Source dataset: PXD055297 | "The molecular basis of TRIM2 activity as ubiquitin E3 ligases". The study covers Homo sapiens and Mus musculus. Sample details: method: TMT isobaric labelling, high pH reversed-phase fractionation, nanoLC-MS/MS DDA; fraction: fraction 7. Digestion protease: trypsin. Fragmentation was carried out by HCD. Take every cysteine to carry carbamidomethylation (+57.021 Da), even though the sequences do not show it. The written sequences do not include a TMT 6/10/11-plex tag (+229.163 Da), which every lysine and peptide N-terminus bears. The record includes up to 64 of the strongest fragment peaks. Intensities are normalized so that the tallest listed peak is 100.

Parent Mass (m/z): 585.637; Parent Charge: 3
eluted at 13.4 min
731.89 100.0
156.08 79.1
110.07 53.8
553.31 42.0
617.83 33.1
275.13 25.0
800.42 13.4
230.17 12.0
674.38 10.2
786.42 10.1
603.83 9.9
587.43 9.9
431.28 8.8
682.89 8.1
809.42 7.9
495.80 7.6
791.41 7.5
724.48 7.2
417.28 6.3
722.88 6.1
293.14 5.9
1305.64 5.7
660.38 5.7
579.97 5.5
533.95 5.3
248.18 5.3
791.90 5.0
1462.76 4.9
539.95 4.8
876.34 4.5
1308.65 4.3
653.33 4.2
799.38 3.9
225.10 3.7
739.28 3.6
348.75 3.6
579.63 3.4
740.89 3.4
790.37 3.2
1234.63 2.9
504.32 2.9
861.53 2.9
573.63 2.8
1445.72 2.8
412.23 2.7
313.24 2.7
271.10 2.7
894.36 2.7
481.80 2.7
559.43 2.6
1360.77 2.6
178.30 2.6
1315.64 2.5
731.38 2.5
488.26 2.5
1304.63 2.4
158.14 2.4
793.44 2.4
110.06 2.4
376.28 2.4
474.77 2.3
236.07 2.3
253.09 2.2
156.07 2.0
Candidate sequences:
#1 KHHEDEIDHH 0.99
Modified residues: only the fixed ones | Elemental formula: C70[13C]8H117N21[15N]2O23 | Theoretical neutral mass: 1753.8902 Da | Bond coverage: 9 of 9 | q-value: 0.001 | Protein match: ATPase inhibitor, mitochondrial (Atp5if1, O35143) | Location: 72-81 | Taxon: Mus musculus | Neutral mass: 1753.889 Da | Termini: one end was not made by the enzyme
Peaks accounted for:
mz,ion
731.89,b8++
156.08,y1+
110.07,imm(H)
553.31,b5++
617.83,b6++
275.13,y2-H2O+
800.42,b9++
230.17,cleaved tag
674.38,b7++
587.43,b1+
431.28,b3++
495.80,b4++
791.41,b9-H2O++
724.48,b2+
722.88,b8-H2O++
293.14,y2+
579.97,prec-NH3+++
791.90,b9-NH3++
1462.76,b8+
876.34,y7-H2O+
225.10,internal-DH-CO
579.63,prec-H2O+++
861.53,b3+
894.36,y7+
559.43,a1+
253.09,internal-DH